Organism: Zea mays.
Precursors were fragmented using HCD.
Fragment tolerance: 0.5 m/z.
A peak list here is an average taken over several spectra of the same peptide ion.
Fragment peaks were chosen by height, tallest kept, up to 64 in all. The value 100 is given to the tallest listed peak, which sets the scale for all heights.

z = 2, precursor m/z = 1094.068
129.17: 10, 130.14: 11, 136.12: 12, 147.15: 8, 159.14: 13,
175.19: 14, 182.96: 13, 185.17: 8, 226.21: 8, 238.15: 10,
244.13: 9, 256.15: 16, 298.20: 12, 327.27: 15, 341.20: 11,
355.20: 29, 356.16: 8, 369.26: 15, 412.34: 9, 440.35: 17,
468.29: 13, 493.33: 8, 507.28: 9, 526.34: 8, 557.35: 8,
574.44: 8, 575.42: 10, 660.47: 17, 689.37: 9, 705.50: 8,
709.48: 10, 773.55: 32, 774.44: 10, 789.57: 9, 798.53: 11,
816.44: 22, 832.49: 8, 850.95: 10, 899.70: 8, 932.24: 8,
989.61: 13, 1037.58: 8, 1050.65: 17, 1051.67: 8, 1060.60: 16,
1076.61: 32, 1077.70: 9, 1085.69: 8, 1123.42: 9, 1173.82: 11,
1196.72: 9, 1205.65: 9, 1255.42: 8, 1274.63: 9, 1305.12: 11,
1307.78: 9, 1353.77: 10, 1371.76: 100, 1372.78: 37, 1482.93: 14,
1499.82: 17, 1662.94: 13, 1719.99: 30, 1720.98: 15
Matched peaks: y1 +R = 175.19, y7 = 773.55, y9 +TD = 989.61, y10 +A = 1060.60, y11 +L = 1173.82, y12 +T = 1274.63, y13 +P = 1371.76, y14 +Q = 1499.82, y15 +Y = 1662.94, y16 +G = 1719.99, y20(2+) = 1037.58, b3 +IPS = 298.20, b4 +A = 369.26, b5 +V = 468.29, b8 +GYQ = 816.44, y13-H2O = 1353.77, b6-H2O = 507.28, b8-H2O = 798.53, a4 = 341.20, a5 = 440.35, y6 or a7 = 660.47, imm Y = 136.12, y7+i = 774.44, y13+i = 1372.78, y16+i = 1720.98
Putative peptide: IPSAVGYQPTLATDLGGLQ(+0.98)ER [99%]
Chemical formula: C96H155N25O33
Monoisotopic mass: 2186.1219 Da
Bond coverage: 13 of 20
From protein: ATP synthase subunit beta, mitochondrial (ATPB, P19023)
Residues: 349-369
Species: Zea mays
Order taken from the database: P2-S3, T13-D14, L15-E20